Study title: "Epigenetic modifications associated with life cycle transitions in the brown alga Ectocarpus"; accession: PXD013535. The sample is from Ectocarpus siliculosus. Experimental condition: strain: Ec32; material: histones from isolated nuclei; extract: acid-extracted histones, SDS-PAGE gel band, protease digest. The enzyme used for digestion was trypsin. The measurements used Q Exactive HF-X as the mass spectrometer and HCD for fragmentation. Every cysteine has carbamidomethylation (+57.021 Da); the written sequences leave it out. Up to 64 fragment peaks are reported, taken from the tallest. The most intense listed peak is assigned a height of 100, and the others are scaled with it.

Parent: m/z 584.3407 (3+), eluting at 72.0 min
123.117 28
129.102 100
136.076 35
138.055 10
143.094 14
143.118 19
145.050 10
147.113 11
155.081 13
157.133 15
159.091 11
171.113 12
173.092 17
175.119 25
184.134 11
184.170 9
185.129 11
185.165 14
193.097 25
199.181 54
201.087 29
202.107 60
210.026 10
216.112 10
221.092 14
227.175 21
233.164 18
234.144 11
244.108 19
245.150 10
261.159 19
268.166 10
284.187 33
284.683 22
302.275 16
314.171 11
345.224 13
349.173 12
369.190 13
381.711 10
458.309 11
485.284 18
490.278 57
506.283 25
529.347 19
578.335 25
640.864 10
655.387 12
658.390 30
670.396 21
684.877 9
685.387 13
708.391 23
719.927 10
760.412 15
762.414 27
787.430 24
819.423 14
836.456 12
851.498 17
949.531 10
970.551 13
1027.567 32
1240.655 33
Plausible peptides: {"LLGVKPDQLEEALVAR": "high, 99%"}
Modified residues: none | Elemental formula: C78H135N21O24 | Error: +0.8 ppm | Bond coverage: 10 of 15 | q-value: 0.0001 | Protein: Myosin motor domain-containing protein (Esi_0421_0020, D8LN04) | Residues: 384-399 | Order not fixed by the main ion series: G3-V4, P6-Q8, V14-A15
Assignments: 199.181 [a2+]; 1240.655 [y11+]; 658.390 [y6+]; 175.119 [y1+]; 578.335 [p-H2O+++]; 787.430 [y7+]; 227.175 [b2+]; 529.347 [y5+]; 851.498 [b8+]; 345.224 [y3+]; 458.309 [y4+]; 314.171 [internal-EAL]; 684.877 [y12++]